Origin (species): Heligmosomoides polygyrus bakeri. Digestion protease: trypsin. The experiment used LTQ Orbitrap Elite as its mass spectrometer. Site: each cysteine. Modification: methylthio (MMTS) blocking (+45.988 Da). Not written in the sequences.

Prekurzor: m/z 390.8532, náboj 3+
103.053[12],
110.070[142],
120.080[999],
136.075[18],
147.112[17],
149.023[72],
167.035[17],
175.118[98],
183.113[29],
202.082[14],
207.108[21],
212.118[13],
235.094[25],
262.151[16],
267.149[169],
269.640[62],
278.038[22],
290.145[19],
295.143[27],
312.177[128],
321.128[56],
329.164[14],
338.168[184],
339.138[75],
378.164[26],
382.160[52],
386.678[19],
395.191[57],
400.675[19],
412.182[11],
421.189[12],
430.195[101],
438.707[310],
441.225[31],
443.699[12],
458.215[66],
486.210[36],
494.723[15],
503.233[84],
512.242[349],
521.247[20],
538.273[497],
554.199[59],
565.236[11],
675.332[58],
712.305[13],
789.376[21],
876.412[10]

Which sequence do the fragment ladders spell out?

With m/z 390.8532 and charge 3+, the precursor has a neutral mass of 1169.538 Da.

In the y series, reading runs from the C-terminus and begins at water plus a proton (19.018):
y1 175.118: +156.100 = R
y2 312.177: +137.059 = H
y3 441.225: +129.048 = E
y4 538.273: +97.048 = P
y5 675.332: +137.059 = H
y6 789.376: +114.044 = N
y7 876.412: +87.036 = S
From the final y ion to the whole peptide (MH+): 294.13 = perhaps F + F

From these steps alone: (294.13 Da)SNHPEHR.

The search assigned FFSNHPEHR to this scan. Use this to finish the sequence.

FF accounts for the 294.13 gap (calc. 294.137).
Total: 1169.537 Da calculated, 1169.538 Da from the precursor.

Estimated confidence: very high
Annotated peaks:
imm F 120.080
y_4 538.273
y_8++ 512.242
y_7++ 438.707
y_5++ 338.168
a_2 267.149
imm H 110.070
y_2 312.177
b_7++ 430.195
y_1 175.118
y_8-H2O++ 503.233
int SNH 339.138
y_4++ 269.640
y_5 675.332
y_6++ 395.191
int SNH-H2O 321.128
int FSNH 486.210
y_3 441.225
b_2 295.143
y_6 789.376
y_4-NH3 521.247
y_6-NH3++ 386.678
y_5-H2O++ 329.164
int SN 202.082
b_7-H2O++ 421.189
y_7 876.412